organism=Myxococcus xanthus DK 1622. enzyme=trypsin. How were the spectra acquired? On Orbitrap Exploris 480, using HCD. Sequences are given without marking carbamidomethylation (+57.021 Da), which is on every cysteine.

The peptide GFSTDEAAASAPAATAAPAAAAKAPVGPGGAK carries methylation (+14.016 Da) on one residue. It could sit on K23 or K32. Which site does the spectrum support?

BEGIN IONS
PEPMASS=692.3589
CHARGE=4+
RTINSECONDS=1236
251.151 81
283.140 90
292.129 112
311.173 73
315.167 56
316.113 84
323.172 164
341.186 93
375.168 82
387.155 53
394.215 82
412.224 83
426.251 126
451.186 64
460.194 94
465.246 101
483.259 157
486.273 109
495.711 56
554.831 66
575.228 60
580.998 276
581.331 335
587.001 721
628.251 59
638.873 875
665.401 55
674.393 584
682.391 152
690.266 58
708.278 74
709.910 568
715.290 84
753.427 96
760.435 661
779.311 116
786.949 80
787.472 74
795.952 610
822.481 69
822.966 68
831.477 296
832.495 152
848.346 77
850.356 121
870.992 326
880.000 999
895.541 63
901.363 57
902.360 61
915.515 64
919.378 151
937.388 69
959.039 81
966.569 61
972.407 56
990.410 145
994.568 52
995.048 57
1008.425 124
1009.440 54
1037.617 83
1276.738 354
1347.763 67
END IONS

It sits on K23: GFSTDEAAASAPAATAAPAAAAK(+14.02)APVGPGGAK. Checked against y6 at 486.273, y8 at 682.391 and y9 at 753.427: K23 fits, no fit for K32.

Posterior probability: 90%
Annotated peaks: y21^2+ 880.00 | y15^2+ 638.87 | y21^3+ 587.00 | y18^2+ 760.44 | y19^2+ 795.95 | y16^2+ 674.39 | y17^2+ 709.91 | y15 1276.74 | y21-H2O^2+ 870.99 | y20^2+ 831.48 | internal PAATAA 483.26 | y8 682.39 | b10-H2O 919.38 | b11-H2O 990.41 | y15^3+ 426.25 | b11 1008.43 | b9 850.36 | b8 779.31 | b3 292.13 | y6 486.27 | internal PVGPGG 465.25 | y9 753.43 | internal PGGA 283.14 | internal DEA 316.11 | y12 1037.62 | y5-NH3 412.22 | b4-H2O 375.17 | y23^2+ 959.04 | y19-H2O^2+ 786.95 | b7 708.28 | internal APAA 311.17 | b10 937.39 | y20-H2O^2+ 822.48 | y20-NH3^2+ 822.97 | y16 1347.76 | y13^2+ 554.83 | y22^2+ 915.52 | internal FSTD 451.19 | y10 895.54 | y11 966.57 | b7-H2O 690.27 | y4-NH3 315.17 | y24^2+ 994.57